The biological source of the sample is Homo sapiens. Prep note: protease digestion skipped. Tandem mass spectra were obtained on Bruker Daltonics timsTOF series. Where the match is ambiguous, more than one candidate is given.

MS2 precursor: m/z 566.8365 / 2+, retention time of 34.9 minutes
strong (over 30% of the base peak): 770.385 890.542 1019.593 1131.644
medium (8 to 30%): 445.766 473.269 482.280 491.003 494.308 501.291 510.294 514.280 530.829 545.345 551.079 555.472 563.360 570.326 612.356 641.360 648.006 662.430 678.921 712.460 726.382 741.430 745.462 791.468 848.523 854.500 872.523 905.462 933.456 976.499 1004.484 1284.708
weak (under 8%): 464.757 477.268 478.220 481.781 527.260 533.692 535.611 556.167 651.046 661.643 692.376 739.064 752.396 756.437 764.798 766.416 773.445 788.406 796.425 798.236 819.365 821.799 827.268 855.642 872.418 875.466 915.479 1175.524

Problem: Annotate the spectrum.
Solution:
mz,ion
563.360,y4
662.430,y5
791.468,y6
890.542,y7
445.766,y7^2+
1019.593,y8
510.294,y8^2+
854.500,b7
501.291,b8^2+
545.345,y4-H2O
773.445,y6-H2O
872.523,y7-H2O

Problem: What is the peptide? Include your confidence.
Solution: IEVEVRKFL
Assignment confidence: 0.99

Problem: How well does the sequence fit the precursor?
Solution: The calculated m/z is 566.8399, so the error is -6.0 ppm.